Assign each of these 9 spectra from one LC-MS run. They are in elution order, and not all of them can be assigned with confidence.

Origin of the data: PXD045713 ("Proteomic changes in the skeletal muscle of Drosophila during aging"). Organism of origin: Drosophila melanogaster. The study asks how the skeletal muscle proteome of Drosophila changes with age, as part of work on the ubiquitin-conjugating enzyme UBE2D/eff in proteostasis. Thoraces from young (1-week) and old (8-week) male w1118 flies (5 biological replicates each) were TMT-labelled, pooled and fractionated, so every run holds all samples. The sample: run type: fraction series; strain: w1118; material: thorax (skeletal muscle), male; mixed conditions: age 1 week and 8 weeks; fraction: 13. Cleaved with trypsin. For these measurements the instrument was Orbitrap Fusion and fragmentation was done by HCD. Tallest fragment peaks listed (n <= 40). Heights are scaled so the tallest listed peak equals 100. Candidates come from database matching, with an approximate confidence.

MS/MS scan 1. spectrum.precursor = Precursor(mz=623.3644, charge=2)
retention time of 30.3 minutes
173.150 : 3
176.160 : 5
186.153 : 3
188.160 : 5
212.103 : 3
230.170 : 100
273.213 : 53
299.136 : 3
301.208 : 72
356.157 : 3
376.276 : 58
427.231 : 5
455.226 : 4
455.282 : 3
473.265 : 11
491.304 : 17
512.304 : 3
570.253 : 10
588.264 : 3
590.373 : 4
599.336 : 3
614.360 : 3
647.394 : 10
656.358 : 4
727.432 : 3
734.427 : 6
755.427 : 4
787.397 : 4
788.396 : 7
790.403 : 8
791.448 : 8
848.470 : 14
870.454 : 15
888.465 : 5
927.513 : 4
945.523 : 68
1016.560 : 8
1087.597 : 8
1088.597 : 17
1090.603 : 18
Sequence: (+229.16)-APGGSGVDK(+229.16), probability 0.99
Explained peaks: [(212.103, "internal PGG"), (230.170, "tag ion"), (273.213, "a1"), (299.136, "internal PGGS"), (301.208, "b1"), (356.157, "internal PGGSG"), (376.276, "y1"), (455.226, "internal PGGSGV"), (455.282, "b3"), (473.265, "y8 2+"), (491.304, "y2"), (512.304, "b4"), (590.373, "y3"), (599.336, "b5"), (614.360, "p-H2O 2+"), (647.394, "y4"), (656.358, "b6"), (727.432, "a7"), (734.427, "y5"), (755.427, "b7"), (791.448, "y6"), (848.470, "y7"), (870.454, "b8"), (927.513, "y8-H2O"), (945.523, "y8")]

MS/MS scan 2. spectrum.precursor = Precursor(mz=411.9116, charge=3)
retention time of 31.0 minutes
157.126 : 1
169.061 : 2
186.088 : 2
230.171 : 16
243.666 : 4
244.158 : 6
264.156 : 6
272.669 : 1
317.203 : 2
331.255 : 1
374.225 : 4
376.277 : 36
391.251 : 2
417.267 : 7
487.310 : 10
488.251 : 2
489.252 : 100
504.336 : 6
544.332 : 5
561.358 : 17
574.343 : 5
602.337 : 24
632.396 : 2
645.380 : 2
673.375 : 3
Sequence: (+229.16)-SGDLAGQK(+229.16), probability 0.99
Explained peaks: [(186.088, "internal GQ"), (230.171, "tag ion"), (244.158, "y2-NH3 2+"), (272.669, "y3-NH3 2+"), (317.203, "b1"), (374.225, "b2"), (376.277, "y1"), (487.310, "y2-NH3"), (489.252, "b3"), (504.336, "y2"), (544.332, "y3-NH3"), (561.358, "y3"), (574.343, "a4"), (602.337, "b4"), (632.396, "y4"), (645.380, "a5"), (673.375, "b5")]

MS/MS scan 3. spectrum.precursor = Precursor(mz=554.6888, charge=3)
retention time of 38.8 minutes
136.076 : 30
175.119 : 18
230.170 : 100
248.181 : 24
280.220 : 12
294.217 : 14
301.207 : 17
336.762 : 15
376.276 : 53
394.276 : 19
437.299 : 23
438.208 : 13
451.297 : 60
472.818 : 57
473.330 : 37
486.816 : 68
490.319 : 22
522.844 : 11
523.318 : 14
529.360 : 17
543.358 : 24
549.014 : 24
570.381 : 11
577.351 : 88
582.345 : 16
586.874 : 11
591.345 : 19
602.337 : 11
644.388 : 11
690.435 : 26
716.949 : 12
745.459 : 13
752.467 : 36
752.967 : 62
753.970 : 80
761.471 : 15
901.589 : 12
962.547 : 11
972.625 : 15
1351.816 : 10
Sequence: (+229.16)-K(+229.16)LSNAISNK(+229.16), probability 0.99
Explained peaks: [(230.170, "tag ion"), (294.217, "b1 2+"), (376.276, "y1"), (394.276, "b3 2+"), (451.297, "b4 2+"), (486.816, "b5 2+"), (490.319, "y2"), (543.358, "b6 2+"), (549.014, "p-NH3 3+"), (577.351, "y3"), (586.874, "b7 2+"), (690.435, "y4"), (761.471, "y5"), (901.589, "b4"), (962.547, "y7"), (972.625, "b5")]

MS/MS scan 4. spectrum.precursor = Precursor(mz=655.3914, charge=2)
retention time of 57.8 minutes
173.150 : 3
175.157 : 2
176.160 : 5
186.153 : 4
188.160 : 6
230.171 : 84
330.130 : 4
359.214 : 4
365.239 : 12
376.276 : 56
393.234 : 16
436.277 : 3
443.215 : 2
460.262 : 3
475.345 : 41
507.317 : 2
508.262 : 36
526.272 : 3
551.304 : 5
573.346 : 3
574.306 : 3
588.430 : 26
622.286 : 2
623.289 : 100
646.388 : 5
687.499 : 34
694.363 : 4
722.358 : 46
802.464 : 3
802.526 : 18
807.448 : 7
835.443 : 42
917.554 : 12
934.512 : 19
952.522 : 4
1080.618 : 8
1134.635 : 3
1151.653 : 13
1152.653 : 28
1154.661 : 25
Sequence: (+229.16)-YDDVIVK(+229.16), probability 0.99
Explained peaks: [(230.171, "tag ion"), (330.130, "internal DDV"), (365.239, "a1"), (376.276, "y1"), (393.234, "b1"), (443.215, "internal DDVI"), (475.345, "y2"), (508.262, "b2"), (588.430, "y3"), (623.289, "b3"), (646.388, "p-H2O 2+"), (687.499, "y4"), (694.363, "a4"), (722.358, "b4"), (802.526, "y5"), (807.448, "a5"), (835.443, "b5"), (917.554, "y6"), (934.512, "b6")]

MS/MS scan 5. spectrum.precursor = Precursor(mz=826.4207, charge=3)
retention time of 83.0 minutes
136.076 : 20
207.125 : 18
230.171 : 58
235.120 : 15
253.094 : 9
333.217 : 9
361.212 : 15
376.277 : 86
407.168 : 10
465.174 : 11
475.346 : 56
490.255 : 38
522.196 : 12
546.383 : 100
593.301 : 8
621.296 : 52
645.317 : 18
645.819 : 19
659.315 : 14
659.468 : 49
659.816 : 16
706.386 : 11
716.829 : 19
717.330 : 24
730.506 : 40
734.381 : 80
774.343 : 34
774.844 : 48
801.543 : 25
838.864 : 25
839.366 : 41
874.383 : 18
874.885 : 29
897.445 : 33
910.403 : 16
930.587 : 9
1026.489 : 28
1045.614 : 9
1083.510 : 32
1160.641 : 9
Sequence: (+229.16)-MEMLYEGPHDDEAAIAVK(+229.16), probability 0.99
Explained peaks: [(136.076, "imm Y"), (207.125, "internal PH-CO"), (230.171, "tag ion"), (235.120, "internal PH"), (253.094, "internal HD"), (333.217, "a1"), (361.212, "b1"), (376.277, "y1"), (407.168, "internal GPHD"), (465.174, "internal PHDD"), (475.346, "y2"), (490.255, "b2"), (546.383, "y3"), (593.301, "a3"), (621.296, "b3"), (659.315, "b9 2+"), (659.468, "y4"), (659.816, "b9 2+ isotope"), (706.386, "a4"), (716.829, "b10 2+"), (717.330, "b10 2+ isotope"), (730.506, "y5"), (734.381, "b4"), (774.343, "b11 2+"), (774.844, "b11 2+ isotope"), (801.543, "y6"), (838.864, "b12 2+"), (839.366, "b12 2+ isotope"), (874.383, "b13 2+"), (874.885, "b13 2+ isotope"), (897.445, "b5"), (930.587, "y7"), (1026.489, "b6"), (1045.614, "y8"), (1083.510, "b7"), (1160.641, "y9")]

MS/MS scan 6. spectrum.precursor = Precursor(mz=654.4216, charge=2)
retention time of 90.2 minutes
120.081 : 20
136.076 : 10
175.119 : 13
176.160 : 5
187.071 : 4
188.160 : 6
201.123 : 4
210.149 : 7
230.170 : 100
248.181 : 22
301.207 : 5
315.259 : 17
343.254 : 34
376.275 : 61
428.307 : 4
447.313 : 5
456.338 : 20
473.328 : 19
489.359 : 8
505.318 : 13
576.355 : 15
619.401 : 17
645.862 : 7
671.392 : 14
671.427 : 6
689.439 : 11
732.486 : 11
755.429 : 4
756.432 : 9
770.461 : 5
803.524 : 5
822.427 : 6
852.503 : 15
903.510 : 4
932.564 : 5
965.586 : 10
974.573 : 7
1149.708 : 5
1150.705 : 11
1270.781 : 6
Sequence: (+229.16)-ILYLEAK(+229.16), probability 0.50; (+229.16)-ILLYEAK(+229.16), probability 0.25
Explained peaks for the leading candidate: [(136.076, "imm Y"), (230.170, "tag ion"), (315.259, "a1"), (343.254, "b1"), (376.275, "y1"), (447.313, "y2"), (456.338, "b2"), (576.355, "y3"), (619.401, "b3"), (671.427, "y4-H2O"), (689.439, "y4"), (732.486, "b4"), (852.503, "y5"), (932.564, "b6"), (965.586, "y6")]

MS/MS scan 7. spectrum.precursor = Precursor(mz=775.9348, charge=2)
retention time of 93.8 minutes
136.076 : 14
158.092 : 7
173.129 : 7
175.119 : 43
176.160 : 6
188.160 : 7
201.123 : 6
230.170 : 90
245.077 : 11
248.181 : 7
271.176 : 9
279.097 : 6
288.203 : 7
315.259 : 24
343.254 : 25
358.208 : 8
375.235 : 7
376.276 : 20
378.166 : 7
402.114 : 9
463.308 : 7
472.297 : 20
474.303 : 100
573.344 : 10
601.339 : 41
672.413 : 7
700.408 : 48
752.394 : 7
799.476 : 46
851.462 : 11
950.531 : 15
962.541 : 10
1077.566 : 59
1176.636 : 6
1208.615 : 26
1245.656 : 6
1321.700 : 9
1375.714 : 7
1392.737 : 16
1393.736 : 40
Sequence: (+229.16)-IEEVVYDVSIR, probability 0.99
Explained peaks: [(136.076, "imm Y"), (158.092, "y1-NH3"), (173.129, "internal SI-CO"), (175.119, "y1"), (201.123, "internal SI"), (230.170, "tag ion"), (271.176, "y2-NH3"), (279.097, "internal YD"), (288.203, "y2"), (315.259, "a1"), (343.254, "b1"), (358.208, "y3-NH3"), (375.235, "y3"), (378.166, "internal VYD"), (472.297, "b2"), (474.303, "y4"), (573.344, "a3"), (601.339, "b3"), (672.413, "a4"), (700.408, "b4"), (752.394, "y6"), (799.476, "b5"), (851.462, "y7"), (950.531, "y8"), (962.541, "b6"), (1077.566, "b7"), (1176.636, "b8"), (1208.615, "y10"), (1245.656, "b9-H2O")]

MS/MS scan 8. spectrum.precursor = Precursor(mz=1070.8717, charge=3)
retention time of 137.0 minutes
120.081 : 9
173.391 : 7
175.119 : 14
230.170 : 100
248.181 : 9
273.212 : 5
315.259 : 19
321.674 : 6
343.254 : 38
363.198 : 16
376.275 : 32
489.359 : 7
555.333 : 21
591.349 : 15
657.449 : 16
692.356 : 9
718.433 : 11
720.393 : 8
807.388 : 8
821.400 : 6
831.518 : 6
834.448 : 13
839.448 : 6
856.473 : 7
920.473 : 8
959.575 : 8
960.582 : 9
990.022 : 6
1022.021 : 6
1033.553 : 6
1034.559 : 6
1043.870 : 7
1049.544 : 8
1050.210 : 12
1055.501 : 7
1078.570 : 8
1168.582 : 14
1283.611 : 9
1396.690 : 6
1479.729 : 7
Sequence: (+229.16)-LPDK(+229.16)PGDEELDM(+15.99)LDLAYELTDTSR, probability 0.99
Explained peaks: [(175.119, "y1"), (230.170, "tag ion"), (315.259, "a1"), (343.254, "b1"), (363.198, "y3"), (555.333, "b3"), (591.349, "b7 2+"), (692.356, "y6"), (720.393, "b9 2+"), (821.400, "y7"), (834.448, "b11 2+"), (839.448, "internal PDK(+229.16)PGD"), (1022.021, "b14 2+"), (1049.544, "p-CH4SO 3+"), (1055.501, "y9"), (1078.570, "b15 2+"), (1168.582, "y10"), (1283.611, "y11"), (1396.690, "y12"), (1479.729, "y13-CH4SO")]

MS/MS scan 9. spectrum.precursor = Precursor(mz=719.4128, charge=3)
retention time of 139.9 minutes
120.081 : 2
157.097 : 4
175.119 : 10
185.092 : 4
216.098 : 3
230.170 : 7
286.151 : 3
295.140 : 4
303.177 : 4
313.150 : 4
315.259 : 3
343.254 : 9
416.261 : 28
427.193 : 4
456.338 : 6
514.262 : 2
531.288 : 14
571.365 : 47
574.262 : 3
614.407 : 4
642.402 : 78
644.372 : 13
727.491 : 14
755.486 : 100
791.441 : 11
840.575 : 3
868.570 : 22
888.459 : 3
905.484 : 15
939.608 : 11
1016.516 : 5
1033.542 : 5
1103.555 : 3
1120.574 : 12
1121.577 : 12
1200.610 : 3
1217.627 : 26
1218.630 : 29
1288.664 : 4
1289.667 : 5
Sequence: (+229.16)-LLDALIAPSQNFIDLQR, probability 0.99
Explained peaks: [(120.081, "imm F"), (157.097, "internal PS-CO"), (175.119, "y1"), (185.092, "internal PS"), (216.098, "internal SQ"), (230.170, "tag ion"), (286.151, "y2-NH3"), (295.140, "internal PSQ-H2O"), (303.177, "y2"), (313.150, "internal PSQ"), (315.259, "a1"), (343.254, "b1"), (416.261, "y3"), (427.193, "internal PSQN"), (456.338, "b2"), (514.262, "y4-NH3"), (531.288, "y4"), (571.365, "b3"), (574.262, "internal PSQNF"), (614.407, "a4"), (642.402, "b4"), (644.372, "y5"), (727.491, "a5"), (755.486, "b5"), (791.441, "y6"), (840.575, "a6"), (868.570, "b6"), (888.459, "y7-NH3"), (905.484, "y7"), (939.608, "b7"), (1016.516, "y8-NH3"), (1033.542, "y8"), (1103.555, "y9-NH3"), (1120.574, "y9"), (1121.577, "y9 isotope"), (1200.610, "y10-NH3"), (1217.627, "y10"), (1218.630, "y10 isotope"), (1288.664, "y11"), (1289.667, "y11 isotope")]